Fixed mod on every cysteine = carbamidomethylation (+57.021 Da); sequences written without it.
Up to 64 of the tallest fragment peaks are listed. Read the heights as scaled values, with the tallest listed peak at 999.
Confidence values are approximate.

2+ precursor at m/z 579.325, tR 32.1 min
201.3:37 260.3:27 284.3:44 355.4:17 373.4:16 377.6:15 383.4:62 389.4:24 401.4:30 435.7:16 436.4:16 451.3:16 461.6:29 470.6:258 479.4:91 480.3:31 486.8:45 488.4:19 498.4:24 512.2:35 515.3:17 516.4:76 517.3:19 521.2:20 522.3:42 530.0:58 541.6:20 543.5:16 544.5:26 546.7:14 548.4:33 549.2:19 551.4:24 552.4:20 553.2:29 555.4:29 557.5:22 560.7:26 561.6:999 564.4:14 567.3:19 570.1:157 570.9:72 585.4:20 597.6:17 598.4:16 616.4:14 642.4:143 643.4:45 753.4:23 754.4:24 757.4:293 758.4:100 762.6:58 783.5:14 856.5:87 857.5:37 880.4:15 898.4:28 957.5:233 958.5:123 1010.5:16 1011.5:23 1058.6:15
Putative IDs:
1. VTTVDGPVELK, 99%
Modified residues: none
Theoretical neutral mass: 1156.6340 Da
Backbone bonds with an ion: 7 of 10
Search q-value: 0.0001
Assignments:
b2 201.3
y2 260.3
b4-H2O 383.4
y3 389.4
b4 401.4
y9-H2O^2 470.6
y9^2 479.4
b5-H2O 498.4
b5 516.4
b5 iso1 517.3
b6-H2O 555.4
p-H2O^2 570.1
y6 642.4
y6 iso1 643.4
y7 757.4
y7 iso1 758.4
y8 856.5
y8 iso1 857.5
b9 898.4
y9 957.5
y9 iso1 958.5
b10 1011.5

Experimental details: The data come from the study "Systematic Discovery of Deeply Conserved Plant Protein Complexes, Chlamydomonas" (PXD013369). The sample was obtained from Chlamydomonas reinhardtii. The sample: run type: fraction series; material: whole cells; fraction: 50. Digestion of the proteins employed trypsin. Precursors were fragmented using CID. Fragments were measured at unit resolution, so match them within 0.5 m/z.